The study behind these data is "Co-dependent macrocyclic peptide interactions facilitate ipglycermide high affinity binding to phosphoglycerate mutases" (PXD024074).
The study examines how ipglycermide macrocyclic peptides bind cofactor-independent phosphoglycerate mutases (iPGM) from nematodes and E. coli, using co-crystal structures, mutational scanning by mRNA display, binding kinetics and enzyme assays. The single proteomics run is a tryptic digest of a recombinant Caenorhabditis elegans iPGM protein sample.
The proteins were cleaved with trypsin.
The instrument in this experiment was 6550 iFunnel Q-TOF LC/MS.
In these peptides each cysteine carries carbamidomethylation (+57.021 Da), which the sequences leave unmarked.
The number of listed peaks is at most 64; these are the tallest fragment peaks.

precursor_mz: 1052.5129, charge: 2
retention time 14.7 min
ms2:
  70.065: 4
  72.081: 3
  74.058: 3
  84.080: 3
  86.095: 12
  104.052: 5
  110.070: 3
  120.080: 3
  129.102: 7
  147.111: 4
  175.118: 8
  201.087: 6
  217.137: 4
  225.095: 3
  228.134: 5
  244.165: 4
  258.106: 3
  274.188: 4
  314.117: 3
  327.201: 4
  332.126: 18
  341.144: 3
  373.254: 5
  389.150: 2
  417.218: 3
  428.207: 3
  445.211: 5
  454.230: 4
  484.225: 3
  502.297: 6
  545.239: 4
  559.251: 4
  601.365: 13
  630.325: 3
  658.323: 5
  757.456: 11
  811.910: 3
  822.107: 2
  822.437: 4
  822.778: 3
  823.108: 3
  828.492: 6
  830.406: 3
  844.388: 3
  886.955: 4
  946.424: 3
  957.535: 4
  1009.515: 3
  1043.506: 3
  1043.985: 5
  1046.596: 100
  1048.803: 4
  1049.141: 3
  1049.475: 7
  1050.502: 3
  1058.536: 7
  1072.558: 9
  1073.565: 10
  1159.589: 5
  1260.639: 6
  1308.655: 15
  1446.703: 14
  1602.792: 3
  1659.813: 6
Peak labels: 175.118 y1 +R | 274.188 y2 +V | 373.254 y3 +V | 502.297 y4 +E | 601.365 y5 +V | 757.456 y7 +GV | 828.492 y8 +A | 957.535 y9 +E | 1072.558 y10 +D | 1159.589 y11 +S | 1260.639 y12 +T | 1446.703 y14 +GE | 1602.792 y16 +GV | 1659.813 y17 +G | 830.406 y17 2+ | 886.955 y18 2+ +I | 201.087 b2 +EA | 332.126 b3 +M | 445.211 b4 +I | 559.251 b6 +GG | 658.323 b7 +V | 844.388 b9 +GE | 314.117 b3-H2O | 484.225 b5-H2O | 417.218 a4 | 630.325 a7 | 1043.506 precursor-H2O 2+ | 1043.985 precursor-NH3 2+ | 228.134 internal-IGG | 258.106 internal-EAG | 327.201 internal-IGGV | 72.081 immonium V | 86.095 immonium L/I | 104.052 immonium M | 1073.565 y10 13C
Peptide candidates:
- EAMIGGVGETSDEAGVVEVVR (99%)
Chemical formula: C87H146N24O34S; Calculated monoisotopic mass: 2103.0154 Da; Backbone bonds with an ion: 17 of 20; Measured neutral mass: 2103.011 Da; Peptide ends: one end was not made by the enzyme; Residues whose order the peaks leave open: E1-A2, G8-E9, G15-V16